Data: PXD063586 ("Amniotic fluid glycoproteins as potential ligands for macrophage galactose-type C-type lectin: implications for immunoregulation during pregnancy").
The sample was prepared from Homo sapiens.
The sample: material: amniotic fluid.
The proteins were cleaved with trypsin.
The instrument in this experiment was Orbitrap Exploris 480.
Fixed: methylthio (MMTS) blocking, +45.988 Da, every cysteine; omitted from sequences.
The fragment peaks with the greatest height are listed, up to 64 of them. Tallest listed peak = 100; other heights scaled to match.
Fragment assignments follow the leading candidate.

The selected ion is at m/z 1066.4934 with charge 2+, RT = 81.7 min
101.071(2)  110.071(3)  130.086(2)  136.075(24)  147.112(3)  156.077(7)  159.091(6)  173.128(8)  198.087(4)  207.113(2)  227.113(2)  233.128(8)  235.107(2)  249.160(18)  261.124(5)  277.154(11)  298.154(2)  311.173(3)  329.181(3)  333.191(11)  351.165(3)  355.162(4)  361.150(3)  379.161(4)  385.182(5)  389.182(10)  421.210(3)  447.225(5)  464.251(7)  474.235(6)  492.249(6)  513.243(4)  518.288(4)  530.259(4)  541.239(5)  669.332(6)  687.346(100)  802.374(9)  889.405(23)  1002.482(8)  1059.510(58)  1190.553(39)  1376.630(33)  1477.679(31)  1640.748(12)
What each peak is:
130.086,y1-NH3
136.075,Imm-Y
147.112,y1
159.091,Imm-W
207.113,int(AY-CO)
235.107,int(AY)
249.160,a2
277.154,b2
329.181,int(LGSA)
333.191,y2
355.162,int(PEGA)
379.161,int(GSAY)
421.210,b4
464.251,a5
474.235,b5-H2O
492.249,b5
530.259,y10(2+)
541.239,int(PEGAW)
669.332,y6-H2O
687.346,y6
802.374,y7
889.405,y8
1002.482,y9
1059.510,y10
1190.553,y11
1376.630,y12
1477.679,y13
1640.748,y14
Best match: YLGSAYTWMGLSDPEGAWK
Confidence in the match: firm, 99%
Modified residues: none; Chemical formula: C99H138N22O29S; Precursor mass error: +0.1 ppm; Share of listed intensity explained: 85%; Observed mass: 2130.972 Da